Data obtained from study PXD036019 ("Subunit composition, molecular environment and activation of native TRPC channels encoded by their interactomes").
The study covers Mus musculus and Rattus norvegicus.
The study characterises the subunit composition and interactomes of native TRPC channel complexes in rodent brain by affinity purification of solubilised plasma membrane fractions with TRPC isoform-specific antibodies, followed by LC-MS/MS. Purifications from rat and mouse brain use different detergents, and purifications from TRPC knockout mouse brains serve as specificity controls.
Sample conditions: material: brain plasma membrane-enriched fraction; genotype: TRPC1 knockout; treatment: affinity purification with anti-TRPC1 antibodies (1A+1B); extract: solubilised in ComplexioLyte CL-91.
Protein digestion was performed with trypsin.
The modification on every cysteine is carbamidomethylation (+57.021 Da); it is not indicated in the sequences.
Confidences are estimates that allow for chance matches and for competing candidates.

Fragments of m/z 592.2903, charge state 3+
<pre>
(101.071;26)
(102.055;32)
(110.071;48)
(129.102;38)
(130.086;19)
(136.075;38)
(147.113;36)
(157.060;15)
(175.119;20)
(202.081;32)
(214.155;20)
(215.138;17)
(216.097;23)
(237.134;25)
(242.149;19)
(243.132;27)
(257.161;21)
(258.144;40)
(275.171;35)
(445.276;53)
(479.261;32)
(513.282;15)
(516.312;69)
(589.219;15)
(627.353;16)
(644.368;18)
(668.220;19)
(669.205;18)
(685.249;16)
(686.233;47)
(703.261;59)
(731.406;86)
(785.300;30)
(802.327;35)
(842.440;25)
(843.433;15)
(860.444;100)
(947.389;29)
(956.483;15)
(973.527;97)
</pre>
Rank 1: SNGSENNVLESQAGIQK 99%
Modified residues: none
Elemental formula: C71H119N23O30
Theoretical neutral mass: 1773.8493 Da
Error: -0.1 ppm
Explained intensity: 78%
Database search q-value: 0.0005
Stretches of unproven order: S1-N2, G3-N6, G14-I15
Fragment matches:
<pre>
(101.071;26) "imm. Q"
(102.055;32) "imm. E"
(110.071;48) "unknown"
(129.102;38) "y1-H2O"
(130.086;19) "y1-NH3"
(136.075;38) "unknown"
(147.113;36) "y1"
(157.060;15) "unknown"
(175.119;20) "unknown"
(202.081;32) "b2"
(214.155;20) "internal-IQ-CO"
(215.138;17) "internal-LE-CO"
(216.097;23) "internal-SQ"
(237.134;25) "unknown"
(242.149;19) "internal-IQ"
(243.132;27) "internal-LE"
(257.161;21) "y2-H2O"
(258.144;40) "y2-NH3"
(275.171;35) "y2"
(445.276;53) "y4"
(479.261;32) "unknown"
(513.282;15) "unknown"
(516.312;69) "y5"
(589.219;15) "b6"
(627.353;16) "unknown"
(644.368;18) "y6"
(668.220;19) "unknown"
(669.205;18) "unknown"
(685.249;16) "b7-H2O"
(686.233;47) "b7-NH3"
(703.261;59) "b7"
(731.406;86) "y7"
(785.300;30) "b8-NH3"
(802.327;35) "b8"
(842.440;25) "y8-H2O"
(843.433;15) "y8-H2O iso1"
(860.444;100) "y8"
(947.389;29) "unknown"
(956.483;15) "unknown"
(973.527;97) "y9"
</pre>